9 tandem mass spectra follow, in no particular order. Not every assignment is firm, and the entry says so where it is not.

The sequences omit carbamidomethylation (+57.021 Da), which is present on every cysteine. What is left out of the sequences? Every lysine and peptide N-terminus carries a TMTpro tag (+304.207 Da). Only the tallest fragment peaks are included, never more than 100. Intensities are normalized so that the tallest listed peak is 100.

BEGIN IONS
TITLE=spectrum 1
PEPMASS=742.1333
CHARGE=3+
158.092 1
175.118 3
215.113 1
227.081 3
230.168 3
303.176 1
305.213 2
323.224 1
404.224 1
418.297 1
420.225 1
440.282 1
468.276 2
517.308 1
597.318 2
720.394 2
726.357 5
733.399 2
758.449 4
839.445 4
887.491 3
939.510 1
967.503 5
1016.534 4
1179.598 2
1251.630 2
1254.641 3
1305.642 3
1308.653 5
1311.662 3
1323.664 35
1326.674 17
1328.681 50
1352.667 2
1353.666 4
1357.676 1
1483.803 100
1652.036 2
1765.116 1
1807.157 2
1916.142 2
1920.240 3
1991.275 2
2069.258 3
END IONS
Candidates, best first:
#1 ILKGEKPGAIASAG	0.55
#2 LLQRPVLVRNGRATIGR with an M+1 precursor	0.05
More than one sequence is compatible with the scan.
Precursor neutral mass: 2223.378 Da
Peak assignments (top candidate):
305.213 whole tag
418.297 b1
1807.157 b9
1920.240 b10
1991.275 b11

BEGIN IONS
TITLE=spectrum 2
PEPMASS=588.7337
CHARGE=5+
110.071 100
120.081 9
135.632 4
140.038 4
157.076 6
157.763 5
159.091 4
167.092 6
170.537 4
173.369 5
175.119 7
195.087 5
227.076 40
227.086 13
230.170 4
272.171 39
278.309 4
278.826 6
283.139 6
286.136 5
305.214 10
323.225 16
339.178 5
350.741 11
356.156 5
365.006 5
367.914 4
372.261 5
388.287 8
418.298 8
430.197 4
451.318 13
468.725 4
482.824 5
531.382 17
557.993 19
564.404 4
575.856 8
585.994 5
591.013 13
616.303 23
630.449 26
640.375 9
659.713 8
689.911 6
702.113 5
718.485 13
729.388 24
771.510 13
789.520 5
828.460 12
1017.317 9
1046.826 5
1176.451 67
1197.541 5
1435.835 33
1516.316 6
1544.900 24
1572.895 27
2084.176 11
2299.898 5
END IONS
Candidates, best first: unassigned
Precursor neutral mass: 2938.632 Da

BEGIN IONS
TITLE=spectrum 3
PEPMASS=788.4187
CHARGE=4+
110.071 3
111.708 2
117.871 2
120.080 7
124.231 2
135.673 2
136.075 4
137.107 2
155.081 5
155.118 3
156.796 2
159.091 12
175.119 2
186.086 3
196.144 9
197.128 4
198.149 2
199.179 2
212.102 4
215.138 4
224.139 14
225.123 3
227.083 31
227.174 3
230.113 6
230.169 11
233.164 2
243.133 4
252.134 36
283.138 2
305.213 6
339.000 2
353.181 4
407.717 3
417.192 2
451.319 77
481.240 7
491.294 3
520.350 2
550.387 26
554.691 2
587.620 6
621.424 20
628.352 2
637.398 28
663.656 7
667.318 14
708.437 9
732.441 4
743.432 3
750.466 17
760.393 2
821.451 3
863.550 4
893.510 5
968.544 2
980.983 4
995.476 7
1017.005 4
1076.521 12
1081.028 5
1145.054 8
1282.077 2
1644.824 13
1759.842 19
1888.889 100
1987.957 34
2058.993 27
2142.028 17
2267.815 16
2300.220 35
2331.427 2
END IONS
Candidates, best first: unidentified
Precursor neutral mass: 3149.646 Da

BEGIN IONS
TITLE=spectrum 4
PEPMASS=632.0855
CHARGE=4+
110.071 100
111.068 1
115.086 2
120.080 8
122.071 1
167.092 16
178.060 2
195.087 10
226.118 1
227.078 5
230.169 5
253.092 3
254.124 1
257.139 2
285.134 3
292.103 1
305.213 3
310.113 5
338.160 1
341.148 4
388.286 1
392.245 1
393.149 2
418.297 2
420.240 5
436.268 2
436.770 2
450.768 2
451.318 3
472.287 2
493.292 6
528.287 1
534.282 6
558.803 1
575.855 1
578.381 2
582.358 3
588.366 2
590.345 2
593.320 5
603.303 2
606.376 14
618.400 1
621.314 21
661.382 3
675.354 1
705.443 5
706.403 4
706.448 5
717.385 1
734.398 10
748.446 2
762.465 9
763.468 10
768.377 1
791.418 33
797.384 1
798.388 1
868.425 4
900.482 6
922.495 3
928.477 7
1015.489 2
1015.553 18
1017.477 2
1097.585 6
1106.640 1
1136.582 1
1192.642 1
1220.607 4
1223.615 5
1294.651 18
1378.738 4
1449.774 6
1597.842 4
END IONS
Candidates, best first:
#1 DNSIGHFASVGGRPQDMK with an M+1 precursor	0.99
PTMs: only the fixed ones; Chemical formula: C96[13C]14H176N28[15N]4O33S; Matched intensity: 60%; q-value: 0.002; Precursor neutral mass: 2524.313 Da (M+1 peak); Residues the ladder does not order: S9-V10, G11-R13, P14-D16
Peak assignments:
110.071 imm. H
120.080 imm. F
167.092 int GH-28
195.087 int GH
226.118 int PQ
257.139 int HF-28
285.134 int HF
305.213 whole tag
392.245 a1
420.240 b1
451.318 y1
534.282 b2
582.358 y2
593.320 a3
603.303 b3-18
621.314 b3
706.403 a4
734.398 b4
791.418 b5
900.482 a6
922.495 y5
928.477 b6
1192.642 y8
1378.738 y10
1449.774 y11

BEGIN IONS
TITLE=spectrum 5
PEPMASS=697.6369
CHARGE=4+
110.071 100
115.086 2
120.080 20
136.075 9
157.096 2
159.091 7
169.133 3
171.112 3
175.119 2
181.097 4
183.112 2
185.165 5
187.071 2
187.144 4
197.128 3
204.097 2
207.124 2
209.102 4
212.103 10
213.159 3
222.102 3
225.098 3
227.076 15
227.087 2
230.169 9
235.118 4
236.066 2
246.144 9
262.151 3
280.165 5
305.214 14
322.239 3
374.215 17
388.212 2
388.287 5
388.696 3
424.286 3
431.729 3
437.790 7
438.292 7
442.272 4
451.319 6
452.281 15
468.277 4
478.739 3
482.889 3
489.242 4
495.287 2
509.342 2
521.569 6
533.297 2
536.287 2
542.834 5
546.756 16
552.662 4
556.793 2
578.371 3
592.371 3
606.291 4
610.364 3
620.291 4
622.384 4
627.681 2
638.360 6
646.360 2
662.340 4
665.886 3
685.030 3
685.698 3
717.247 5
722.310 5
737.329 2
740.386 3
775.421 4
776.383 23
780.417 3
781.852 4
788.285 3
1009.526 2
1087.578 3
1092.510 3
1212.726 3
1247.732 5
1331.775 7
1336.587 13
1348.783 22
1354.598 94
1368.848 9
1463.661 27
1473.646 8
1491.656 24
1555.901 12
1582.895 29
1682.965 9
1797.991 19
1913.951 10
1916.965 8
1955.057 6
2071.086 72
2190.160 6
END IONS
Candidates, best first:
#1 HKPEFTPHVDTGDFIIVIN	0.65
Precursor neutral mass: 2786.518 Da
Peak assignments:
110.071 imm. H
120.080 imm. F
246.144 y2
305.214 whole tag
437.790 b2^2
438.292 b2^2 M+1
442.272 b1
665.886 b6-18^2
1247.732 b5
1348.783 b6
1582.895 b8
1913.951 y17
1955.057 b12

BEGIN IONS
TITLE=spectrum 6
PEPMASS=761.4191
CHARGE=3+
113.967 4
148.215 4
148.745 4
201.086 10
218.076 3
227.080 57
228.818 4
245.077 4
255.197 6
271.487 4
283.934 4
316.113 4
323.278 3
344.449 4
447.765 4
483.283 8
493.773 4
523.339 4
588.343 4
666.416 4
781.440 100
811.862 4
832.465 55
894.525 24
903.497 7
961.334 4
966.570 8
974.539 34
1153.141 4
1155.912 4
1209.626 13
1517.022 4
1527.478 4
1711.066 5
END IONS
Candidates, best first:
#1 LTFDIAEDVAAPFIATGAR	0.60
#2 LTFDLAEDVAAPFIATGAR	0.30
The sequence fits with Ile and with Leu.
Precursor neutral mass: 2281.235 Da
Peak assignments (top candidate):
201.086 int AE
245.077 int ED
316.113 int AED
588.343 y6
666.416 b3
781.440 b4
832.465 y8
894.525 b5
903.497 y9
974.539 y10
1209.626 b8

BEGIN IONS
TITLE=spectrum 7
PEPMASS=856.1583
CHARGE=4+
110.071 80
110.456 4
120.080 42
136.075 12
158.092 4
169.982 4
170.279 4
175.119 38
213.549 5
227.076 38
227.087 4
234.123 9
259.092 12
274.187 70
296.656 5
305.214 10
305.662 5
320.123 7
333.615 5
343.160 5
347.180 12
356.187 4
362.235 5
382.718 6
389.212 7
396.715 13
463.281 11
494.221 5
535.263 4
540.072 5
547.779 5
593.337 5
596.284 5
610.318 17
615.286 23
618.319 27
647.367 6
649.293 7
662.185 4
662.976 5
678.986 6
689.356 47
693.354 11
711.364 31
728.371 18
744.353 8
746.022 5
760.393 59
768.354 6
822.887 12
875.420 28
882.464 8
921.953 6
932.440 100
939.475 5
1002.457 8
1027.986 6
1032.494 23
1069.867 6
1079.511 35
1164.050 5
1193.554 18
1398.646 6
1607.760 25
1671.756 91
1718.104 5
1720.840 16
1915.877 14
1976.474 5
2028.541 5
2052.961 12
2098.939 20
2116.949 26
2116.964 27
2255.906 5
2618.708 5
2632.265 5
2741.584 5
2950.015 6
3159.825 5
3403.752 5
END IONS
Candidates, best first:
#1 GTMTVEEEEAHHLMTNLNFGDAATQDVR with an M+1 precursor	0.80
#2 GTMTVEEEEAHHLMTN(+0.98)LNFGDAATQDVR	0.05
The 1 Da shift has two readings: isotope or deamidation.
Precursor neutral mass: 3420.604 Da (M+1 peak)
Peak assignments (top candidate):
110.071 imm. H
120.080 imm. F
158.092 y1-17
175.119 y1
259.092 int EE
274.187 y2
305.214 whole tag
320.123 int FGD
343.160 int QDV
362.235 b1
389.212 y3
463.281 b2
618.319 y5
689.356 y6
760.393 y7
875.420 y8
932.440 y9
1079.511 y10
1193.554 y11

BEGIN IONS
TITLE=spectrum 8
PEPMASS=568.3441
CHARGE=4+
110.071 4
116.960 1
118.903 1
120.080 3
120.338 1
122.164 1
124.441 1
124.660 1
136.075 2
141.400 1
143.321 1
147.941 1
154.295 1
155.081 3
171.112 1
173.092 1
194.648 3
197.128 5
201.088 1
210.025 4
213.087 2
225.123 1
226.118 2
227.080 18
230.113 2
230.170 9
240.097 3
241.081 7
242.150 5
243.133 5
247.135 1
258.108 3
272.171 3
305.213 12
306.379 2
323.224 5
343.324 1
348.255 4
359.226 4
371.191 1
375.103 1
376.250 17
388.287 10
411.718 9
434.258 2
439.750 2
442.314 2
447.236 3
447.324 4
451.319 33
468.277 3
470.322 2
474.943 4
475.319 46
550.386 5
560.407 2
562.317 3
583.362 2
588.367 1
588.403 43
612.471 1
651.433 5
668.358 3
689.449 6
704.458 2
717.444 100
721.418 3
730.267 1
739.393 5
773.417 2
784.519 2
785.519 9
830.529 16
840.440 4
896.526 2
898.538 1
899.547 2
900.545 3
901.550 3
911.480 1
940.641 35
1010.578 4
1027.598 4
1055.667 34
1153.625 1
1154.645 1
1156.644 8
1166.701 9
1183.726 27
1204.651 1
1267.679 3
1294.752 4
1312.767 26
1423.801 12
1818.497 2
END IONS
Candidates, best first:
#1 AVLELQEQN(+0.98)GKK	0.99
PTMs: deamidation on N9; Chemical formula: C82[13C]21H175N19[15N]6O30; Matched intensity: 68%; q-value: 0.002; Precursor neutral mass: 2269.347 Da; Residues the ladder does not order: none
Peak assignments:
225.123 int LE-18
230.113 int QE-28
240.097 int QE-18
242.150 int LQ
243.133 int LE
258.108 int QE
305.213 whole tag
348.255 a1
371.191 int ELQ
376.250 b1
442.314 y2^2
447.324 a2
451.319 y1
475.319 b2
560.407 a3
588.403 b3
689.449 a4
717.444 b4
830.529 b5
940.641 y3
1055.667 y4
1166.701 y5-17
1183.726 y5
1294.752 y6-18
1312.767 y6
1423.801 y7-17

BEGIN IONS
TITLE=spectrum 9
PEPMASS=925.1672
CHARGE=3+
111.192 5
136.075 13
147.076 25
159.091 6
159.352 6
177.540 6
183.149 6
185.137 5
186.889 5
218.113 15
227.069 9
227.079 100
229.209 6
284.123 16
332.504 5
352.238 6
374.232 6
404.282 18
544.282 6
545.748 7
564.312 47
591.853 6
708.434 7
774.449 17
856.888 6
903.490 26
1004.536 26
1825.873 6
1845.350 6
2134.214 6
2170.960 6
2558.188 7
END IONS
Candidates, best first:
#1 VCPIETPEGPNIGLINSLALYAQ	0.90
PTMs: only the fixed ones; Chemical formula: C118[13C]7H202N28[15N]2O38S; Matched intensity: 47%; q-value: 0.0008; Precursor neutral mass: 2772.480 Da; Residues the ladder does not order: P3-I4, P7-Y21
Peak assignments:
136.075 imm. Y
147.076 y1
218.113 y2
284.123 int PEG
404.282 b1
564.312 b2
774.449 b4
903.490 b5
1004.536 b6

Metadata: The digestion used trypsin. Spectra from Orbitrap Exploris 480. These are deconvoluted peaks, so an ion of higher charge, the precursor included, can appear at its 1+ m/z.